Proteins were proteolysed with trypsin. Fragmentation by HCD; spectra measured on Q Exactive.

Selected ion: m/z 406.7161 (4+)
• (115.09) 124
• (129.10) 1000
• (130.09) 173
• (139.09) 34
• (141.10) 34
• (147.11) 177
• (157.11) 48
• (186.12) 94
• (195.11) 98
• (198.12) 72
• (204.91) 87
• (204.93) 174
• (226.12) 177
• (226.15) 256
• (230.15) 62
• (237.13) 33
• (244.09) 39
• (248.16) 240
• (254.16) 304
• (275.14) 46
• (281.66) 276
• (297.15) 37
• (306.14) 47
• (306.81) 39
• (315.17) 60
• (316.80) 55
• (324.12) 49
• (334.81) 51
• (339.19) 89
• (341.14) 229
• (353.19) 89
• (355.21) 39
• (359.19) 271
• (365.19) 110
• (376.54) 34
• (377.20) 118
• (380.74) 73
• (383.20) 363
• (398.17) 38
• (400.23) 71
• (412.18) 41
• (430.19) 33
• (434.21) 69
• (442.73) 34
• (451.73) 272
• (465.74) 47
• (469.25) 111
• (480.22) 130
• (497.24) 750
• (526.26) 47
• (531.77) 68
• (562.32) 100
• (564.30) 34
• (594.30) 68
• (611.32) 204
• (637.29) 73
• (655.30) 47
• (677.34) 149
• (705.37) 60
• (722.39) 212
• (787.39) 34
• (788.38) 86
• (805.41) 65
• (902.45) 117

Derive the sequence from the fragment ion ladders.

The precursor sits at m/z 406.7161 with charge 4+, so the neutral mass is 1622.835 Da.

y series, C-terminal residue first, counted from water plus a proton (19.018):
y1 147.11: +128.09 = K
y2 248.16: +101.05 = T
y3 377.20: +129.04 = E
y5 562.32: +185.12 = a mass that would fit G + K
y6 677.34: +115.02 = D
y7 805.41: +128.07 = Q
y8 902.45: +97.04 = P
Step from the final y ion to the whole peptide (MH+): 721.39 = a stretch of undetermined residues

Stepping through the b ions from the N-terminus, beginning from a proton (1.007):
b2 254.16: +253.15 = a mass that would fit P + R
b3 383.20: +129.04 = E
b4 497.24: +114.04 = N
b5 594.30: +97.06 = P
b6 722.39: +128.09 = K

What the steps support is (253.15 Da)ENPKPQD(185.12 Da)ETK; they leave the rest open.

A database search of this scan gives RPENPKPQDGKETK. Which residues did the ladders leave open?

The gap of 253.15 is RP, calculated 253.154.
The gap of 185.12 is GK, calculated 185.116.
The whole peptide comes to 1622.838 Da, against 1622.835 measured.

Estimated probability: 99%
Annotation: y1-H2O 129.10, y1-NH3 130.09, y1 147.11, internal GK 186.12, internal PQ-CO 198.12, internal PQ 226.12, internal PK 226.15, y2-H2O 230.15, b2-NH3 237.13, internal EN 244.09, y2 248.16, b2 254.16, y5 2+ 281.66, internal GKE-H2O 297.15, internal GKE 315.17, internal PEN 341.14, b6-NH3 2+ 353.19, a3 355.21, y3-H2O 359.19, b3-H2O 365.19, y10 3+ 376.54, y3 377.20, b3 383.20, internal PQDG 398.17, internal DGKE 430.19, y8-H2O 2+ 442.73, y8 2+ 451.73, b8-NH3 2+ 465.74, a4 469.25, b4-NH3 480.22, b4 497.24, internal PQDGK 526.26, b9 2+ 531.77, y5 562.32, y10 2+ 564.30, b5 594.30, internal PQDGKE 655.30, y6 677.34, b6-NH3 705.37, b6 722.39, y7-H2O 787.39, y7-NH3 788.38, y7 805.41, y8 902.45